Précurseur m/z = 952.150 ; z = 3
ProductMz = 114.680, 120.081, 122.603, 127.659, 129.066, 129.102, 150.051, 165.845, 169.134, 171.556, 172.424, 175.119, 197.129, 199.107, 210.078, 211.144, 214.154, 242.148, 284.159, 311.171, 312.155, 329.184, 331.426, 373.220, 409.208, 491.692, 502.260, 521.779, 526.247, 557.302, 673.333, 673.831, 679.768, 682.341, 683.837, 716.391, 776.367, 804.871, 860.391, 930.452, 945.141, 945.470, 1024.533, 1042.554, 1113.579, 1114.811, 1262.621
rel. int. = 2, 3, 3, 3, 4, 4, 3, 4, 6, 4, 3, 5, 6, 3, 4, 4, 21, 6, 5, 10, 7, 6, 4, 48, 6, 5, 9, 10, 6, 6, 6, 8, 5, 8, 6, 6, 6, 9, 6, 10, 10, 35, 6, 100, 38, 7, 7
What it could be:
#1 (carb)-QISPASIELSALEMGGLAPTQTLEPTR with an M+1 precursor | outside chance
#2 (carb)-Q(deam)ISPASIELSALEMGGLAPTQTLEPTR | outside chance
Explained peaks, taking the likeliest candidate:
175.119	y1
199.107	internal PT
242.148	internal GLA
373.220	y3
502.260	y4
521.779	y9²⁺
557.302	y10²⁺
716.391	y6
1024.533	y9-H2O
1042.554	y9
1113.579	y10

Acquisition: Organism(s): Homo sapiens. Peptides were generated by digestion with trypsin. Spectra were acquired by HCD fragmentation.